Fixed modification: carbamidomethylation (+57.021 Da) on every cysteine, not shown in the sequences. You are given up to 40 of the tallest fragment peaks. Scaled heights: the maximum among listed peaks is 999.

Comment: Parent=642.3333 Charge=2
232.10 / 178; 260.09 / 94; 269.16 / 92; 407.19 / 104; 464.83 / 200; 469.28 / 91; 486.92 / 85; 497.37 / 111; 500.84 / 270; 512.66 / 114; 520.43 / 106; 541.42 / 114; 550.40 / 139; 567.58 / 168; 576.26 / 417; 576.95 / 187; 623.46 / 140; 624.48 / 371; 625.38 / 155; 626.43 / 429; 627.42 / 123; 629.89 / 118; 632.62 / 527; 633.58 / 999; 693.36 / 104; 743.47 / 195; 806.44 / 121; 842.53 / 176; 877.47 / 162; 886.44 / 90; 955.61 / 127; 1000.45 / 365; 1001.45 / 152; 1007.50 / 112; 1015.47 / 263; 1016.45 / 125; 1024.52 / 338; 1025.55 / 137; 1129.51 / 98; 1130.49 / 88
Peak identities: {"269.16": "y2", "693.36": "y5", "806.44": "y6", "877.47": "y7", "1024.52": "y8", "260.09": "b2", "407.19": "b3", "886.44": "b7", "1015.47": "b8", "1129.51": "b9", "1007.50": "y8-NH3", "232.10": "a2", "633.58": "p-H2O++", "1016.45": "b8 isotope", "1025.55": "y8 isotope", "1130.49": "b9 isotope"}
Hits:
#1 CVFALR[Label:13C(6)15N(4)]EENK[Label:13C(6)15N(2)], almost certain, 99%
Formula: C42[13C]12H88N10[15N]6O17S; Error: +4.8 ppm; Share of listed intensity explained: 39%; Backbone bonds with an ion: 7 of 9; From protein: Acetyl-CoA carboxylase 1 (ACACA, Q13085); Position in protein: 1009-1018; Organism: Homo sapiens; Precursor neutral mass: 1282.652 Da; Order not shown by the fragments: C1-V2, R6-E7

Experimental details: The biological source of the sample is Homo sapiens. SILAC-labelled 293T cells transfected with tagged constructs; streptavidin affinity purification; pooled samples on SDS-PAGE, in-gel trypsin digestion; nanoLC C18 reversed phase, Orbitrap Velos Pro, data-dependent Top20 CID. Proteins were subjected to digestion with trypsin. The experiment used LTQ Orbitrap Velos as its mass spectrometer. Low-resolution MS/MS; allow 0.5 m/z on fragment masses.